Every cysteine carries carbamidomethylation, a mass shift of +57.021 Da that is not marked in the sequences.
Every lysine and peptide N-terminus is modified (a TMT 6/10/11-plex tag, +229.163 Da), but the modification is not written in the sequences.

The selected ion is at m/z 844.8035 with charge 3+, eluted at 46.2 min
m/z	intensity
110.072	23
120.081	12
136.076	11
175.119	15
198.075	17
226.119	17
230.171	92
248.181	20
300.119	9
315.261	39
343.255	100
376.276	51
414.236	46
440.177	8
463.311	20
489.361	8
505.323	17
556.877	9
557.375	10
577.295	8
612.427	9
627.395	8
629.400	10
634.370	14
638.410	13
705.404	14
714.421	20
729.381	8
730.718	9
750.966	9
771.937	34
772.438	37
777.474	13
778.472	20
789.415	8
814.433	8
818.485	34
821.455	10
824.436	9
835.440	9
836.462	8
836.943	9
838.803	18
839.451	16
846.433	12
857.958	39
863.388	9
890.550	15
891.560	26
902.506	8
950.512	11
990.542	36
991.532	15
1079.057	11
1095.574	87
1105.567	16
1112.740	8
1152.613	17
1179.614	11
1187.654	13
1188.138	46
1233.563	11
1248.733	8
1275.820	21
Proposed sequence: LPCELLKDDGDLAEEK
Posterior probability: 99%
PTMs: only the fixed ones
Chemical formula: C102[13C]12H189N22[15N]3O36S
Monoisotopic mass: 2531.3761 Da
Precursor mass error: +4.9 ppm
Bond coverage: 10 of 15
Source protein: Zinc finger FYVE domain-containing protein 16 (Zfyve16, D4ADF6)
Position in protein: 276-291
Taxon: Rattus norvegicus
Explained peaks: 376.276 y1+ +K, 505.323 y2+ +E, 634.370 y3+ +E, 705.404 y4+ +A, 818.485 y5+ +L, 990.542 y7+ +GD, 1105.567 y8+ +D, 789.415 y10++ +KD, 902.506 y12++ +LL, 1095.574 y15++ +PCE, 730.718 y15+++, 343.255 b1+ +L, 729.381 b4+ +PCE, 714.421 b8++, 771.937 b9++ +D, 857.958 b11++ +GD, 1079.057 b15++, 315.261 a1+, 838.803 precursor-H2O+++, 230.171 intact tag, 772.438 b9++ M+1

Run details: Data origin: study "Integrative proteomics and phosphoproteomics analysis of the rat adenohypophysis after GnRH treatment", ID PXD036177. Sample from Rattus norvegicus. The sample: material: adenohypophysis; multiplexed conditions: negative control and GnRH (gonadorelin) treated. Peptides were generated by digestion with trypsin. Acquisition details: instrument Q Exactive HF, fragmentation HCD.